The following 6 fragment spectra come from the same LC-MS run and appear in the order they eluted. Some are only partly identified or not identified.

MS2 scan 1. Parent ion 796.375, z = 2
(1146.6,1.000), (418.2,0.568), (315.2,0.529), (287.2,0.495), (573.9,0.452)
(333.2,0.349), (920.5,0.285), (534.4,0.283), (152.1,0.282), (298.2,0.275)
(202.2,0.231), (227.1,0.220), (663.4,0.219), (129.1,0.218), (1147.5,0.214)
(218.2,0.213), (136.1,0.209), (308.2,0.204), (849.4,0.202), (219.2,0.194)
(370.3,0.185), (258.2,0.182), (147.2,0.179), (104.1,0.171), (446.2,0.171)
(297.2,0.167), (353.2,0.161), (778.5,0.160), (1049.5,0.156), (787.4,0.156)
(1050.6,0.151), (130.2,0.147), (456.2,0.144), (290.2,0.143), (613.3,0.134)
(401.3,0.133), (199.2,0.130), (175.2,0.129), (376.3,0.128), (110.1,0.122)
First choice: MSGGLPEAWESATQK
Reliability: 99%
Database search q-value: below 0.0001
Fragment matches: 147.2 = y1; 376.3 = y3; 534.4 = y5; 663.4 = y6; 849.4 = y7; 920.5 = y8; 1049.5 = y9; 1146.6 = y10; 573.9 = y10^2; 219.2 = b2; 333.2 = b4; 446.2 = b5; 129.1 = y1-18; 315.2 = b4-18; 418.2 = a5; 258.2 = y2-17 or b3-18; 787.4 = precursor-18^2; 1147.5 = y10+i

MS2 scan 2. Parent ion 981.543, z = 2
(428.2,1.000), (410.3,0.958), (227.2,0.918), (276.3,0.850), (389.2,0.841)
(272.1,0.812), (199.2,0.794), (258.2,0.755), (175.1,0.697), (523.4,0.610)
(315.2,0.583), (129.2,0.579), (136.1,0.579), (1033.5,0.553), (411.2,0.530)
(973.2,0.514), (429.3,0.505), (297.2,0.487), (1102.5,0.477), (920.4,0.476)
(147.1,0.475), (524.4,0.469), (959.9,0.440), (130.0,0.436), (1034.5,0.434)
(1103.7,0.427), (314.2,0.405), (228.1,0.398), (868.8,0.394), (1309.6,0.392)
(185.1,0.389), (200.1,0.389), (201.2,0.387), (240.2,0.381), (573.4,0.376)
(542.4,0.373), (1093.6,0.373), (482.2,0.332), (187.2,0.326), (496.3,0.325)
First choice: LLNSILSEKEDFALIEK
Reliability: 90%
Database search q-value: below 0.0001
Fragment matches: 147.1 = y1; 276.3 = y2; 389.2 = y3; 573.4 = y5; 227.2 = b2; 428.2 = b4; 410.3 = b4-18; 523.4 = b5-18; 199.2 = a2

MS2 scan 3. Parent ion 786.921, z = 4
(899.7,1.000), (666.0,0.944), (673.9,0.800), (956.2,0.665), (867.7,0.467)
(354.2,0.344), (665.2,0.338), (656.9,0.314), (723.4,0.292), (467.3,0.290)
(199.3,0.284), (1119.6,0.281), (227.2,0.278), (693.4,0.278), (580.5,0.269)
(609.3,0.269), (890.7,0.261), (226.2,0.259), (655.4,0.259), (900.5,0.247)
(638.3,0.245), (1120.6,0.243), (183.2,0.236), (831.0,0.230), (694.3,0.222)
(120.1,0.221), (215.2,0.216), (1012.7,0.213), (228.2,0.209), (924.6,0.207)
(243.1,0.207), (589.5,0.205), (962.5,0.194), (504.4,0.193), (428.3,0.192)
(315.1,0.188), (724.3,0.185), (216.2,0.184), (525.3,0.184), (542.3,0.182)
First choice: GGTVLNIPQQLILPDTVHEGIIINSAEM[+15.9949]R
Reliability: 90%
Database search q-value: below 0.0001
Fragment matches: 226.2 = y3^2; 609.3 = y5; 723.4 = y6; 1119.6 = y10; 693.4 = y12^2; 899.7 = y16^2; 956.2 = y17^2; 1012.7 = y18^2; 315.1 = b4; 428.3 = b5; 542.3 = b6; 655.4 = b7; 525.3 = b6-17; 638.3 = b7-17; 831.0 = b16^2 or y22^3; 1120.6 = y10+i

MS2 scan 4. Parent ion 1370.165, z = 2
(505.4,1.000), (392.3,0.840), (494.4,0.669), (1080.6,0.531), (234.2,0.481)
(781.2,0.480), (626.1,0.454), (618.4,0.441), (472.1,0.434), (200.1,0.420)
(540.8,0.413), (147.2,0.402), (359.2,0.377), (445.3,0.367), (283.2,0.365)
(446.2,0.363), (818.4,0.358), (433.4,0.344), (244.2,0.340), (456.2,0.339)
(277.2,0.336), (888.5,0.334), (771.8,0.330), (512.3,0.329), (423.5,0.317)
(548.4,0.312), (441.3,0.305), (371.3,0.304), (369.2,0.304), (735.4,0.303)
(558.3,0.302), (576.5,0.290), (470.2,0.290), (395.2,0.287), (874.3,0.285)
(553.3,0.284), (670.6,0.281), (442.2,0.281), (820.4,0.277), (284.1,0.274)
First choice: M[+15.9949]GPGQALQLFDGSNQVFDAEIISASK
Reliability: 90%
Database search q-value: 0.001
Fragment matches: 147.2 = y1; 234.2 = y2; 392.3 = y4; 505.4 = y5; 618.4 = y6; 818.4 = y8; 1080.6 = y10; 359.2 = b4; 558.3 = b6; 470.2 = b5-17

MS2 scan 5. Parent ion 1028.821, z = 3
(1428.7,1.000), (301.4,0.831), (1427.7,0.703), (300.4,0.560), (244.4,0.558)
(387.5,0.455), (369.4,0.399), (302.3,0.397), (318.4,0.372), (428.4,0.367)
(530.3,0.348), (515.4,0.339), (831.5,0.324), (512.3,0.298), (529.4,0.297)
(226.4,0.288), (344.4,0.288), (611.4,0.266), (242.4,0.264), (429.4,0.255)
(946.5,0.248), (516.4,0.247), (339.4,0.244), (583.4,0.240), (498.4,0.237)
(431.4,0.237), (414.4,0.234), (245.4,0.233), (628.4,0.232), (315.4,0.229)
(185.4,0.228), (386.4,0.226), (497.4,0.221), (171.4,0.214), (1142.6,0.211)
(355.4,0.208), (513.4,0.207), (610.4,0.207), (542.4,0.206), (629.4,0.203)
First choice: GVIVAM[+15.9949]TLEEAEAAVHDM[+15.9949]LAGNAFGDAGHR
Reliability: 45%
Close rivals: SGLQYSANNYVKWKDDYLSQDNHIQP as its M+1 isotope (confidence 5%)
Another sequence also explains some of the peaks.
Fragment matches for the leading candidate: 1142.6 = y22^2; 530.3 = b10^2; 185.4 = y3^2 or b4^2; 369.4 = y3 or b4

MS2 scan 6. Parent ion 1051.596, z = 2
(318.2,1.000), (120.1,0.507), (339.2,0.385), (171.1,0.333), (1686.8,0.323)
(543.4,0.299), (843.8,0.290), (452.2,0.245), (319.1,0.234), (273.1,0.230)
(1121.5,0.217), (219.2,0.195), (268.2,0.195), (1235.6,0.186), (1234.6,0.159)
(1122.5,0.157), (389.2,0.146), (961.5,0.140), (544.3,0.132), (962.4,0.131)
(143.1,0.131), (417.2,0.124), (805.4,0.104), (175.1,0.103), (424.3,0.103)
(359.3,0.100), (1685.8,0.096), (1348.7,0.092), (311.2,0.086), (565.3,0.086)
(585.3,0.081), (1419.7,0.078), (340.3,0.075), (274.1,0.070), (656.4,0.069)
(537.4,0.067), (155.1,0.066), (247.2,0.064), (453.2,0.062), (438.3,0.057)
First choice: AVFVPGLAILC[+57.0215]GVFDALAIR
Reliability: 99%
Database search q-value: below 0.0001
Fragment matches: 175.1 = y1; 359.3 = y3; 543.4 = y5; 805.4 = y7; 961.5 = y9; 1121.5 = y10; 1234.6 = y11; 1685.8 = y16; 843.8 = y16^2; 171.1 = b2; 318.2 = b3; 417.2 = b4; 143.1 = a2; 389.2 = a4; 656.4 = a7; 120.1 = immonium F; 544.3 = y5+i; 1122.5 = y10+i

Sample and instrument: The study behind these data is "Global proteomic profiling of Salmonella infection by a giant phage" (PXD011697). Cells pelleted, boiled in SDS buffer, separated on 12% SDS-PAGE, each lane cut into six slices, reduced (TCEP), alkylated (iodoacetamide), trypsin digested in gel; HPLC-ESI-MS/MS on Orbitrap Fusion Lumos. Recorded for this sample: organism: Salmonella enterica serovar Typhimurium; material: cells; medium: M9CA medium with glucose. Digestion: trypsin. The instrument in this experiment was Orbitrap Fusion Lumos. Fragment masses are of low resolution, good to about 0.5 m/z.